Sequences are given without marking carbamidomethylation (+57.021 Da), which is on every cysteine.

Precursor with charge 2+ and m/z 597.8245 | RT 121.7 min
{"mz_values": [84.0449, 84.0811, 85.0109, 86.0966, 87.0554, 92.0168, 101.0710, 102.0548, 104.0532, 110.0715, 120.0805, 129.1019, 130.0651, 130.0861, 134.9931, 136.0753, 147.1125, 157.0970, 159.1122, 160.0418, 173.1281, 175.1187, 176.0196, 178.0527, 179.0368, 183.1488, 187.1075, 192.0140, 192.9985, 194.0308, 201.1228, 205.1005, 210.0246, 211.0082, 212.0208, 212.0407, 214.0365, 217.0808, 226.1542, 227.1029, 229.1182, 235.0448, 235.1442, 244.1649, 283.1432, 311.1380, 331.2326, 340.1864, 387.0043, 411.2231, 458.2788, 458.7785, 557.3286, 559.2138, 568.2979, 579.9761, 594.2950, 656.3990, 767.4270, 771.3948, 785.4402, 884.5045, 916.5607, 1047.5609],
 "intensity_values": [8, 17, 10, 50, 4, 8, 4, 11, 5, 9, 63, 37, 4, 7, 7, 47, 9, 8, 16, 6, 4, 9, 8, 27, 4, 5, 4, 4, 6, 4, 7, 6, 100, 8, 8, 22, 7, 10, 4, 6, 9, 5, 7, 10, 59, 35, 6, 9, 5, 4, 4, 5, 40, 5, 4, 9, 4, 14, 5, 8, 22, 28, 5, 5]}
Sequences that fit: {"FYVEVPELAK": "high"}
PTMs: none
Theoretical neutral mass: 1193.6332 Da
Explained intensity: 56%
Bond coverage: 7 of 9
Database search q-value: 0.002
Specificity: one end was not made by the enzyme
Fragment assignments: 84.0449 immonium E-H2O, 84.0811 immonium K-NH3, 86.0966 immonium L/I, 102.0548 immonium E, 120.0805 immonium F, 129.1019 y1-H2O, 130.0861 y1-NH3, 136.0753 immonium Y, 147.1125 y1, 201.1228 y2-NH3, 227.1029 internal-PE, 229.1182 internal-VE, 283.1432 a2, 311.1380 b2, 331.2326 y3, 340.1864 internal-PEL, 411.2231 internal-PELA, 557.3286 y5, 656.3990 y6, 767.4270 y7-H2O, 785.4402 y7, 884.5045 y8, 1047.5609 y9

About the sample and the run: The study covers Homo sapiens and Mus musculus. Proteins were subjected to digestion with trypsin. Instrument used: Q Exactive.